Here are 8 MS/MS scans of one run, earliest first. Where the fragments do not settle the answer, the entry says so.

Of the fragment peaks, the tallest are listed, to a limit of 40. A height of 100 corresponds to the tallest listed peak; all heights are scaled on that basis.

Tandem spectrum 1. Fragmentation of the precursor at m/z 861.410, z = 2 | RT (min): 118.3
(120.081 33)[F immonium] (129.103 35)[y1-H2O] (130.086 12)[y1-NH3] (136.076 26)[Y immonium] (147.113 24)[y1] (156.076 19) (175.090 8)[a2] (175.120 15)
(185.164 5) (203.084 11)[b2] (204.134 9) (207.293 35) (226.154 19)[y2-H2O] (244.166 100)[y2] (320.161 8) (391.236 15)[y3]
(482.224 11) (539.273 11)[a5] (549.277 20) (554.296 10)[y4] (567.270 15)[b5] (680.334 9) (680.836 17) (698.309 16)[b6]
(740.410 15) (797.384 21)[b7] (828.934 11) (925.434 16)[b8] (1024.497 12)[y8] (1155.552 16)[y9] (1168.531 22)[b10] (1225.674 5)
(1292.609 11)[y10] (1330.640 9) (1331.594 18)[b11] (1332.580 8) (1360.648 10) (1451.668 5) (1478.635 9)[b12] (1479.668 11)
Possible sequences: {"MALNHMVQQDYFPK": "99%"}
Modified residues: none
Molecular formula: C77H116N20O21S2
Theoretical neutral mass: 1720.8065 Da
Organism: Homo sapiens

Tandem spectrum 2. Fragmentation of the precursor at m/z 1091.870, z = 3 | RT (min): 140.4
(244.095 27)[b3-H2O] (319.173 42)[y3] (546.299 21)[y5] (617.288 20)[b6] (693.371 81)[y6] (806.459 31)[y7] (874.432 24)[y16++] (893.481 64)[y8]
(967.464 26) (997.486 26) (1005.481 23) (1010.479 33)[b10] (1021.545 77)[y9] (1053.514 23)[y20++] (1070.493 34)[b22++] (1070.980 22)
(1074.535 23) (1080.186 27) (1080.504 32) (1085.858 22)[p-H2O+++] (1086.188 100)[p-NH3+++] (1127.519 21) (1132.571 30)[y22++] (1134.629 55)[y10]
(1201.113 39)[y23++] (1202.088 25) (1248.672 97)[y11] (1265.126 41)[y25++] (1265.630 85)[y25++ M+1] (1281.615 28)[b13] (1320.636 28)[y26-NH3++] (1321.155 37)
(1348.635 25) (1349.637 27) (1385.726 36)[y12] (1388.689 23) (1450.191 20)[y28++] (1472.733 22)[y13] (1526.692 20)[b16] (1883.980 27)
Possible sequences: {"SSSLNQQGAHSALSSASTSSHNLQSIFNIGSR": "99%"}
Modified residues: none
Molecular formula: C134H217N45O51
Theoretical neutral mass: 3272.5770 Da
Organism: Homo sapiens

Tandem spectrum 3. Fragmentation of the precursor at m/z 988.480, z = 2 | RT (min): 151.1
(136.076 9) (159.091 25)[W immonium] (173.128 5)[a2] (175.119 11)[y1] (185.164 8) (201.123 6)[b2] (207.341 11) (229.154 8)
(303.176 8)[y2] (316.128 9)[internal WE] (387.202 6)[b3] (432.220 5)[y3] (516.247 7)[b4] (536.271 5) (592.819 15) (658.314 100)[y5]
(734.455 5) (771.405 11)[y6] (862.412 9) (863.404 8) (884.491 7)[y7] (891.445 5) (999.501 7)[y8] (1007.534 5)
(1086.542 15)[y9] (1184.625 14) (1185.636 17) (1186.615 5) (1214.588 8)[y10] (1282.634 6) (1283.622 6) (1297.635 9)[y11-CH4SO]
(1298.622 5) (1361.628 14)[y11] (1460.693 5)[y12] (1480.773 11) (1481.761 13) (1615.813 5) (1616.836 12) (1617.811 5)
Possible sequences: {"SLWEVM[Oxidation]QSDLIPEEQR": "99%"}
Modified residues: oxidation on M6
Molecular formula: C85H134N22O30S
Theoretical neutral mass: 1974.9357 Da
Organism: Homo sapiens

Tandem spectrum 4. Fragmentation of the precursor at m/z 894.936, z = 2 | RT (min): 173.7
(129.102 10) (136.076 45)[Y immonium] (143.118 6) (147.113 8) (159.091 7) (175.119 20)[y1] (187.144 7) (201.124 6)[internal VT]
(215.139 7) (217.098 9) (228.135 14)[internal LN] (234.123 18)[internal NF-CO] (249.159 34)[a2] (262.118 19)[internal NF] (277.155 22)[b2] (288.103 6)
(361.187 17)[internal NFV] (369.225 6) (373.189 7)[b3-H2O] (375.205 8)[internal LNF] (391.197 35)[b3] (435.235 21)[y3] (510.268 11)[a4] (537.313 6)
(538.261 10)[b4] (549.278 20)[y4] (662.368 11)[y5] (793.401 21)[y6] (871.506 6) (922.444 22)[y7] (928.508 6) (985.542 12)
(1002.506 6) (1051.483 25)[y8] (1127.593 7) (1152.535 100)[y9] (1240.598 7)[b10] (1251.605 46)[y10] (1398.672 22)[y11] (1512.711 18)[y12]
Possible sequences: {"YLNFVTEEMINPYR": "99%"}
Modified residues: none
Molecular formula: C82H121N19O24S
Theoretical neutral mass: 1787.8553 Da
Organism: Homo sapiens

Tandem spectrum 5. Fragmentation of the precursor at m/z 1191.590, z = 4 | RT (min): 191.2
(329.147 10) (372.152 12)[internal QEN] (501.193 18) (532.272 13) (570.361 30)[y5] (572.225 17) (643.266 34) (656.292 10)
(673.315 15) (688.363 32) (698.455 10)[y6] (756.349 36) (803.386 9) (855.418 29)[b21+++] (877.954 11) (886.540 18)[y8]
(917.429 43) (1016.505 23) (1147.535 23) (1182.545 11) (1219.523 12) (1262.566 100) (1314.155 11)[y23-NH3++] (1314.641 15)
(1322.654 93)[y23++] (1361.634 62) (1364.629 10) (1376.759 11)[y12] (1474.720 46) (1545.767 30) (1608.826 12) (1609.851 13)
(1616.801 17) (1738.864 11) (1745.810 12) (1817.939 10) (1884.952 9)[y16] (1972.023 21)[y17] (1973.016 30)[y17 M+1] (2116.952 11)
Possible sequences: {"PFFLDDRRTPAKMC[Carbamidomethyl]LNRTSQENISFETMYDVLSTKPVLNK with an M+1 precursor": "25%", "PFFLDDRRTPAKMC[Carbamidomethyl]LN[Deamidated]RTSQENISFETMYDVLSTKPVLNK": "15%", "PFFLDDRRTPAKMC[Carbamidomethyl]LNRTSQEN[Deamidated]ISFETMYDVLSTKPVLNK": "10%", "PFFLDDRRTPAKMC[Carbamidomethyl]LNRTSQ[Deamidated]ENISFETMYDVLSTKPVLNK": "10%"}

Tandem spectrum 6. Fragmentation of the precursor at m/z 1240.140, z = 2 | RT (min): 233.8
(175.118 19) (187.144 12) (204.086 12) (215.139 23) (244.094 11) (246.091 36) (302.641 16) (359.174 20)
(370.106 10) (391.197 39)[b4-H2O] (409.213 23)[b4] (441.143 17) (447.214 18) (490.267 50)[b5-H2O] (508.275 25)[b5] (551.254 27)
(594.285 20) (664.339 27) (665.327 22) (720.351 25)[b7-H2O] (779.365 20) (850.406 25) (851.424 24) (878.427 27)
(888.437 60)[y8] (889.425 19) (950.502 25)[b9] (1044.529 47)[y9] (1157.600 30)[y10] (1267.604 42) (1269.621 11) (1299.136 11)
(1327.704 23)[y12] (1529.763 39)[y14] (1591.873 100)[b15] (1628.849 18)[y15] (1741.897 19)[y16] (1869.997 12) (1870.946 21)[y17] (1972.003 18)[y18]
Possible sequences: {"[Gln->pyro-Glu]-QPVTVTELVDSGILRPSTVNELE": "90%"}
Modified residues: cyclisation to pyroglutamate on the N-terminus
Molecular formula: C108H179N27O39
Theoretical neutral mass: 2478.2853 Da
Organism: Homo sapiens

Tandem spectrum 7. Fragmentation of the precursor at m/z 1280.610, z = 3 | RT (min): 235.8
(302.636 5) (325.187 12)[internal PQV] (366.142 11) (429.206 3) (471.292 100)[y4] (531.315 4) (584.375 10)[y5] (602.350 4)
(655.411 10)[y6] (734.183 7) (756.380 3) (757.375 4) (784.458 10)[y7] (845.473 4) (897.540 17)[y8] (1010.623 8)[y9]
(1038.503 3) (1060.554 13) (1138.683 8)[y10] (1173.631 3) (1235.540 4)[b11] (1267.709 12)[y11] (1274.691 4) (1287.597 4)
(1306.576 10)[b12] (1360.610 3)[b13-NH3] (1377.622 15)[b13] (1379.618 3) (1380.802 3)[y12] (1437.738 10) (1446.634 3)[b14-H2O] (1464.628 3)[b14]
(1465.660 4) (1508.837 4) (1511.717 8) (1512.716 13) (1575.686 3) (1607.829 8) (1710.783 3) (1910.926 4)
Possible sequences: {"AGQNPDC[Carbamidomethyl]LEHLAASSGTGSSDFEQLEQILEAIPQVK": "90%"}
Modified residues: carbamidomethylation on C7
Molecular formula: C163H259N45O60S
Theoretical neutral mass: 3838.8320 Da
Organism: Homo sapiens

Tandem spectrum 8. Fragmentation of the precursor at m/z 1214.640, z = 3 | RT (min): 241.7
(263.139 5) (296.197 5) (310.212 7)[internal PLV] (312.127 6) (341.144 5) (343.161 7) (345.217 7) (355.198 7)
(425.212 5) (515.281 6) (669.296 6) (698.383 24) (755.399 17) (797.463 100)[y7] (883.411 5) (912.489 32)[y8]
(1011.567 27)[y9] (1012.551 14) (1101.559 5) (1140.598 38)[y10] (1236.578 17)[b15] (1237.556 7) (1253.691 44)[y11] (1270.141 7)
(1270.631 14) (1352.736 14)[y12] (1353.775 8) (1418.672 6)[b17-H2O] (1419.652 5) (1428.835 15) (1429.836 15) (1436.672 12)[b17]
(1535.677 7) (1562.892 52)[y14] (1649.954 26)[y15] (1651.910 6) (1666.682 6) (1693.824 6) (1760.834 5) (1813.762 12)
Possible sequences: {"GGYGGASGMGGITAVTVNQSLLSPLVLEVDPNIQAVR with an M+1 precursor": "90%"}
Modified residues: none
Molecular formula: C158H262N44O52S
Theoretical neutral mass: 3639.8930 Da
Organism: Homo sapiens

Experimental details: The sample material stems from Homo sapiens. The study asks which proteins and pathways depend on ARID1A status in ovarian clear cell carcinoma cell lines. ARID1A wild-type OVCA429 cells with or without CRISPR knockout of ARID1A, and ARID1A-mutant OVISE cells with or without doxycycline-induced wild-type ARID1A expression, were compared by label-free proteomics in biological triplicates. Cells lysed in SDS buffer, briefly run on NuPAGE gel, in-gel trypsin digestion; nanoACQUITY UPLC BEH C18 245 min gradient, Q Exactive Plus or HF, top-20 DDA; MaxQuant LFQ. Sample conditions: strain: OVISE; material: cultured cells; genotype: ARID1A mutant with tet-inducible wild-type ARID1A; treatment: doxycycline (ARID1A induction); dose: 1 µg/ml; time: 96 h; medium: RPMI 1640 with 10% fetal calf serum. Fragmentation = HCD.